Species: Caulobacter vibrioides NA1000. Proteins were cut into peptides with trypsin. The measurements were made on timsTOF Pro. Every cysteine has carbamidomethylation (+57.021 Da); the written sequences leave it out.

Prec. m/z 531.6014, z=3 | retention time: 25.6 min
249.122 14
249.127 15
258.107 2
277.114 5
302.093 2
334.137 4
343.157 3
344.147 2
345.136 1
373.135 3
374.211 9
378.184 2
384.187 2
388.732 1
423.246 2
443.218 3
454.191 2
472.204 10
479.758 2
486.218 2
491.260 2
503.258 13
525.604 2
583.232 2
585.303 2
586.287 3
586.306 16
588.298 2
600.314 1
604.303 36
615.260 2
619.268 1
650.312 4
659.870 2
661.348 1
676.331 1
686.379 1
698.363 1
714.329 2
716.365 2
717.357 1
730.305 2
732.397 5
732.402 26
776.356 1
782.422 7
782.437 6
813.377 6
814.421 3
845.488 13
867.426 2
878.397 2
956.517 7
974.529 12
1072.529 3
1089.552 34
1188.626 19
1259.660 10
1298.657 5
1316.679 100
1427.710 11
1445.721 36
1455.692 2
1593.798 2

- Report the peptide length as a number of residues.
  14 amino acid residues.

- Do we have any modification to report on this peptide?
  No modification to report.

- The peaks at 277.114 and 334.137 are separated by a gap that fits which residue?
  A gap of 57.023 fits glycine (G), residue mass 57.021.

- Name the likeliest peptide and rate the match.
  FEGAVDELKTEQAR
Confidence: high, 99%

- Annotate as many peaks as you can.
  249.122: a(2)+
258.107: internal-EQ
277.114: b(2)+
334.137: b(3)+
344.147: internal-VDE
374.211: y(3)+
423.246: y(7)++
503.258: y(4)+
525.604: prec-H2O+++
586.287: y(5)-H2O+
586.306: y(10)-NH3++
604.303: y(5)+
619.268: b(6)+
730.305: b(7)-H2O+
732.402: y(6)+
845.488: y(7)+
956.517: y(8)-H2O+
974.529: y(8)+
1072.529: b(10)-H2O+
1089.552: y(9)+
1188.626: y(10)+
1259.660: y(11)+
1298.657: y(12)-H2O+
1316.679: y(12)+
1427.710: y(13)-H2O+
1445.721: y(13)+

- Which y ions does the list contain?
  y3, y4, y5, y6, y7, y8, y9, y10, y11, y12 and y13.

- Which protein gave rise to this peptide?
  Localization factor PodJL (podJ, B8GXA0), residues 136 to 149.

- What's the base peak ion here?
  The signal at m/z 1316.679 is annotated y(12)+: the last 12 residues (GAVDELKTEQAR), charge 1+.